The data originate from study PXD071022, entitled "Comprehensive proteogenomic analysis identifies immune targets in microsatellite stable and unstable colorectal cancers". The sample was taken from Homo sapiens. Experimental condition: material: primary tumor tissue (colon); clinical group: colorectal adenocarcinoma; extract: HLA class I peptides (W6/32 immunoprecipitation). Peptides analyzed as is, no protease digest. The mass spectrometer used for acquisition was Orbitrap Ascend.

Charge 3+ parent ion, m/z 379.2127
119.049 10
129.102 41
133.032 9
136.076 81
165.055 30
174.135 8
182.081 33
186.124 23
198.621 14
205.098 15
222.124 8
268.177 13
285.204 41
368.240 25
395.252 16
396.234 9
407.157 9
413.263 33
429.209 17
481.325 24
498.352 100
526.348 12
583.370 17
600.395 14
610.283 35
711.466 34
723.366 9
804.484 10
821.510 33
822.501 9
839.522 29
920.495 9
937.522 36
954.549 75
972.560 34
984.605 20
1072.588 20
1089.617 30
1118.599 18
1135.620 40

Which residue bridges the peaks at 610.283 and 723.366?
Gap: 113.083 | Match: leucine or isoleucine (L/I) | Residue mass: 113.084

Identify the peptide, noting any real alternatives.
RKQIGKQDY
Estimated confidence: 99%

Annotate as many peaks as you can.
immonium Y at 136.076, y_1 at 182.081, GK internal at 186.124, b_3-NH3(2+) at 198.621, b_2-NH3 at 268.177, b_2 at 285.204, b_3-H2O at 395.252, b_3-NH3 at 396.234, y_3-H2O at 407.157, b_3 at 413.263, GKQD internal at 429.209, a_4 at 498.352, b_4 at 526.348, b_5 at 583.370, y_5 at 610.283, b_6 at 711.466, y_6 at 723.366, b_7-H2O at 821.510, b_7-NH3 at 822.501, b_7 at 839.522, b_8-NH3 at 937.522, b_8 at 954.549, precursor at 1135.620

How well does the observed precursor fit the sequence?
Since the calculated m/z is 379.2121, the error works out to +1.5 ppm.

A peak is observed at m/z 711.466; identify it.
That's b_6 at m/z 711.466, in other words the first 6 residues (RKQIGK), charge 1+.

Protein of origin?
Triple QxxK/R motif-containing protein (TRIQK, Q629K1), residues 17 to 25.

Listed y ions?
y1, y5 and y6.